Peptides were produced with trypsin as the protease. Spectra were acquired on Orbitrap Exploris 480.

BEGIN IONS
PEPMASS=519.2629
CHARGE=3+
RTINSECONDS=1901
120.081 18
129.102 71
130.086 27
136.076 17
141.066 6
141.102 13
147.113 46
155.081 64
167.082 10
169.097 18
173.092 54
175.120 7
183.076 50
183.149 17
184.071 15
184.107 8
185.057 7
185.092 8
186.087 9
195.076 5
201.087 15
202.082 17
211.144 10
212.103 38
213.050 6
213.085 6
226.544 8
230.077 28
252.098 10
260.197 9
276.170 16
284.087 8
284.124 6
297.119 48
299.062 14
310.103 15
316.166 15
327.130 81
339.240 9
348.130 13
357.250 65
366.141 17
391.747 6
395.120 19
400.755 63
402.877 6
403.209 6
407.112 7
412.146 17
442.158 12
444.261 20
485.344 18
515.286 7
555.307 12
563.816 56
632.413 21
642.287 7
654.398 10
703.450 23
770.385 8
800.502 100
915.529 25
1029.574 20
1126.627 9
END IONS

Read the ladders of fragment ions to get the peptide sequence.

The precursor has m/z 519.2629 and charge 3+, which gives a neutral mass of 1554.767 Da.

y series, C-terminal end first, starting from the mass of water plus a proton (19.018):
y1 147.113: +128.095 = K
y2 260.197: +113.084 = L/I
y3 357.250: +97.053 = P
y4 485.344: +128.094 = K
y5 632.413: +147.069 = F
y6 703.450: +71.037 = A
y7 800.502: +97.052 = P
y8 915.529: +115.027 = D
y9 1029.574: +114.045 = N
y10 1126.627: +97.053 = P
Taking the last y ion from MH+ leaves 429.15 = an unresolved gap

Combined: [gap 429.15]PNDPAFKPLK. These steps give only the mass of each gap. Any L could be I.

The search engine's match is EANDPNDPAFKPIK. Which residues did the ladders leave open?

429.15 Da is EAND, whose residues add up to 429.150.
Total: 1554.768 Da calculated, 1554.767 Da from the precursor.

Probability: 99%
Labelled peaks: 147.113 y1+; 260.197 y2+; 357.250 y3+; 485.344 y4+; 632.413 y5+; 703.450 y6+; 800.502 y7+; 400.755 y7++; 915.529 y8+; 1029.574 y9+; 515.286 y9++; 1126.627 y10+; 563.816 y10++; 201.087 b2+; 129.102 y1-H2O+; 130.086 y1-NH3+; 339.240 y3-H2O+; 555.307 y10-NH3++; 183.076 b2-H2O+; 297.119 b3-H2O+; 412.146 b4-H2O+; 173.092 a2+; 141.102 internal PA-CO; 169.097 internal PA; 183.149 internal PI-CO; 184.107 internal PN-CO; 185.092 internal DP-CO; 186.087 internal AN; 202.082 internal ND-CO; 211.144 internal PI; 212.103 internal PN; 213.085 internal DP; 230.077 internal ND; 276.170 internal FK; 284.124 internal DPA; 316.166 internal PAF; 327.130 internal NDP; 442.158 internal DPND; 444.261 internal PAFK; 642.287 internal PNDPAF; 654.398 internal PAFKPI; 120.081 F immonium